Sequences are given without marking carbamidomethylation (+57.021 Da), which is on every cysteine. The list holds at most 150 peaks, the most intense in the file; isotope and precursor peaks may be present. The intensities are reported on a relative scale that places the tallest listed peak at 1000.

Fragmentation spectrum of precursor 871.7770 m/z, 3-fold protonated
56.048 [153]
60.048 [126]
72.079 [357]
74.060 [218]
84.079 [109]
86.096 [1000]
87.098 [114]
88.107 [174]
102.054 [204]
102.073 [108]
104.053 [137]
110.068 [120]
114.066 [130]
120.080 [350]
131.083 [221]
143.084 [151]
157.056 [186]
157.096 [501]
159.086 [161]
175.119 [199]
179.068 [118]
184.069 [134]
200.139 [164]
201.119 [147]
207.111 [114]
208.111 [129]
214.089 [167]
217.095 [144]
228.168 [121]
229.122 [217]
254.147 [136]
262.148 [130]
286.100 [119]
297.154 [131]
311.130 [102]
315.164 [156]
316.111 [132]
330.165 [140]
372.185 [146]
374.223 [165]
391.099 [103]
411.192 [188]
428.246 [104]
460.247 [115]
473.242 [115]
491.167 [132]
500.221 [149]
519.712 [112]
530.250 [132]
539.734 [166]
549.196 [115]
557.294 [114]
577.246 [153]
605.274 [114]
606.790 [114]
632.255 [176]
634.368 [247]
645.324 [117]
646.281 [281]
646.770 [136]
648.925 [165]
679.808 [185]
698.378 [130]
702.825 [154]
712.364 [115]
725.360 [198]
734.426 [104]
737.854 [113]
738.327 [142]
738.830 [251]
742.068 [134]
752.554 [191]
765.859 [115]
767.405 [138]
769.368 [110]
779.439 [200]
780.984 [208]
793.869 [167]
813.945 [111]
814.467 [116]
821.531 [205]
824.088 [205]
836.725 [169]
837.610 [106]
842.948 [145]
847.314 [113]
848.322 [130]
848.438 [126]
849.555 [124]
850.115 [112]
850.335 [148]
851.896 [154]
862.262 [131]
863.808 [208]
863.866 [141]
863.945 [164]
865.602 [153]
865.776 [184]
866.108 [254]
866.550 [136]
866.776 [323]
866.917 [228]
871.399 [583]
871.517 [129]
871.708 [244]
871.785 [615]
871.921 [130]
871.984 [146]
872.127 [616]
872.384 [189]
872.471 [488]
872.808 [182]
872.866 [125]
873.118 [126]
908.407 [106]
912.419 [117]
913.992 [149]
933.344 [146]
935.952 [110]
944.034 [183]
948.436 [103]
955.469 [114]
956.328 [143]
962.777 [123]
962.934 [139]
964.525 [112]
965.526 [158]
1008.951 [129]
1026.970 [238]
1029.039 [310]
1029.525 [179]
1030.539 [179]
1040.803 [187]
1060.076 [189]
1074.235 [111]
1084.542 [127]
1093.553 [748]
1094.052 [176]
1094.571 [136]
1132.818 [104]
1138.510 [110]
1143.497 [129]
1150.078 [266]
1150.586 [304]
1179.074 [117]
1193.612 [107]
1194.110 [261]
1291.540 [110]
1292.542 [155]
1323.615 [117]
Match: VGASLEETEAFVHGTTLGLNAVLER [probable, 90%]
Modifications: none; Theoretical neutral mass: 2612.3446 Da; Intensity explained: 31%; Bond coverage: 10 of 24; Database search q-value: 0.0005; From protein: Hydantoinase/oxoprolinase family protein (hyuA, I3R9W6); Residues: 54-78; Organism: Haloferax mediterranei; Observed mass: 2612.309 Da; Residues whose order the peaks leave open: V1-G2, E9-A10, F11-G18, L19-E24
Ions assigned:
72.079: immonium V
74.060: immonium T
86.096: immonium L/I
87.098: immonium L/I 13C
102.054: immonium E
110.068: immonium H
120.080: immonium F
157.096: b2+
175.119: y1+
200.139: a3+
297.154: b4-H2O+
315.164: b4+
330.165: internal-SLE
428.246: b5+
557.294: b6+
769.368: b8-H2O+
813.945: y15++
814.467: y7+
865.776: precursor-H2O+++
866.108: precursor-H2O+++ 13C
871.785: precursor+++
872.127: precursor+++ 13C
913.992: y17++
964.525: y18++
1029.039: y19++
1084.542: y20-H2O++
1093.553: y20++
1094.052: y20++ 13C
1150.078: y21++
1150.586: y21++ 13C
1193.612: y22++
1194.110: y22++ 13C

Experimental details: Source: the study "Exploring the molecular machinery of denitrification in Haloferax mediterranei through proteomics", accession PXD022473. The sample is from Haloferax mediterranei ATCC 33500. Recorded for this sample: strain: R-4 (ATCC 33500); material: membrane fraction (detergent micelles); genotype: wild type; treatment: anaerobic with 50 mM nitrate (denitrifying); time: 6 days anaerobic incubation; medium: 20% salt water with 0.5% yeast extract; extract: Triton X-100 solubilised membrane proteins; method: reversed-phase peptide LC, positive ESI QTOF, Auto MS/MS. Digestion of the proteins employed trypsin. Fragmentation: CID.